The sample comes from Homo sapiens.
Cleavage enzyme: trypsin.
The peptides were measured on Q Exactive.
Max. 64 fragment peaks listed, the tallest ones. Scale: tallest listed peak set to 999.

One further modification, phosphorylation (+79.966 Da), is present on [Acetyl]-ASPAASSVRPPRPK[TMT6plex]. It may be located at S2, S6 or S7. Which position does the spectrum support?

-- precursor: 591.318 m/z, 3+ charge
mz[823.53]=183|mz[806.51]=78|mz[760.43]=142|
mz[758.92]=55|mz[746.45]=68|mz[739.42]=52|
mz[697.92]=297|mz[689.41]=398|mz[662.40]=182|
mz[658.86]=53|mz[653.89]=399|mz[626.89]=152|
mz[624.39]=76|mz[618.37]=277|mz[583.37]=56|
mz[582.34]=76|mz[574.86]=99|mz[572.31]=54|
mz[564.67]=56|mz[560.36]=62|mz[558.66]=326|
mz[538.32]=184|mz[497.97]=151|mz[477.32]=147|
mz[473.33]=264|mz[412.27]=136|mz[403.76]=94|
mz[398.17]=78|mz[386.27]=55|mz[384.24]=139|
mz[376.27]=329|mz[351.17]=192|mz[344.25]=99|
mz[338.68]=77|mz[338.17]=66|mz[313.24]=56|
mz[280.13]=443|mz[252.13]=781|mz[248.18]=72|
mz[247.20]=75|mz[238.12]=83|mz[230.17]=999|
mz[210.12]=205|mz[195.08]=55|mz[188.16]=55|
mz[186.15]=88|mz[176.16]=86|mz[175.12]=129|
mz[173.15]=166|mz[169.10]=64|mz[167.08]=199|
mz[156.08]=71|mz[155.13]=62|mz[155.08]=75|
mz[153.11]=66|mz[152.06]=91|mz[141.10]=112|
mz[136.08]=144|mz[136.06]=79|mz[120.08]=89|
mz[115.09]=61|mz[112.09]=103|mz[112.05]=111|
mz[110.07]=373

The modified site is S2, giving [Acetyl]-AS[Phospho]PAASSVRPPRPK[TMT6plex]. The ions y(9)++ at 626.89, y(10)++ at 662.40 and y(11)++ at 697.92 fit S2 and not S6. Placement on S2 fits y(9)++ at 626.89, y(10)++ at 662.40 and y(11)++ at 697.92; placement on S7 does not.

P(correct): 99%
Peak assignments:
- 112.09: imm. R-NH3
- 230.17: tag ion
- 280.13: b(3)-H3PO4
- 351.17: b(4)-H3PO4
- 376.27: y(1)
- 403.76: y(5)-NH3++
- 412.27: y(5)++
- 473.33: y(2)
- 497.97: y(12)+++
- 558.66: precursor-H3PO4+++
- 574.86: y(8)-NH3++
- 583.37: y(8)++
- 618.37: y(9)-NH3++
- 626.89: y(9)++
- 653.89: y(10)-NH3++
- 662.40: y(10)++
- 689.41: y(11)-NH3++
- 697.92: y(11)++
- 746.45: y(12)++
- 806.51: y(5)-NH3
- 823.53: y(5)